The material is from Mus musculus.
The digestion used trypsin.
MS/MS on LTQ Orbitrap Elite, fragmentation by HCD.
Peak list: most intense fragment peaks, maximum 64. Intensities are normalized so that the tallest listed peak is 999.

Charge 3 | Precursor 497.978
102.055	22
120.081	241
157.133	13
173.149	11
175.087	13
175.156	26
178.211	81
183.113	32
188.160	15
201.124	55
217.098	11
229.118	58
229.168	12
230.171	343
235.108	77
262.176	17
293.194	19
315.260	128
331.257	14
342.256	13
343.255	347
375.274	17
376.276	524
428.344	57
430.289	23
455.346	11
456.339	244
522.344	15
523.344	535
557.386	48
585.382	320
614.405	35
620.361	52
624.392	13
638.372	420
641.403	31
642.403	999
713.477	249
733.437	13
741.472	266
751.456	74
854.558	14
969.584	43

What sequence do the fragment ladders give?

In neutral form, the 3+ precursor at m/z 497.978 has a mass of 1490.912 Da.

Take water plus a proton (19.018) as the start and read the y series from the C-terminus:
y1 376.276: +357.258 = K(+229.16)
y2 523.344: +147.068 = F
y3 638.372: +115.028 = D
y4 751.456: +113.084 = L/I
Interval from the last y ion to the full peptide (MH+): 740.46 = a gap of unknown composition

The b ladder begins at 1.007 (a proton) and is read from the N-terminus:
b1 343.255: +342.248 = L/I with the terminal +229.16
b2 456.339: +113.084 = L/I
b3 585.382: +129.043 = E
b4 642.403: +57.021 = G
b5 741.472: +99.069 = V
b6 854.558: +113.086 = L/I
b7 969.584: +115.026 = D
Interval from the last b ion to the full peptide (MH+ less H2O): 504.32 = a gap that may be F + K(+229.16) (this step gives no order)

Match = [TMT6plex]-LIEGVLDFK[TMT6plex], mass (calc.) = 1490.911 Da. These steps cannot tell L from I.

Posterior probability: 99%
Interpreted peaks: y1 = 376.276; y2 = 523.344; y2^2+ = 262.176; y3 = 638.372; y4 = 751.456; b1 = 343.255; b2 = 456.339; b3 = 585.382; b4 = 642.403; b5 = 741.472; b6 = 854.558; b7 = 969.584; y3-18 = 620.361; b4-18 = 624.392; a1 = 315.260; a2 = 428.344; a3 = 557.386; a4 = 614.405; a5 = 713.477; internal LD-28 = 201.124; internal LD = 229.118; imm. E = 102.055; imm. F = 120.081; intact tag = 230.171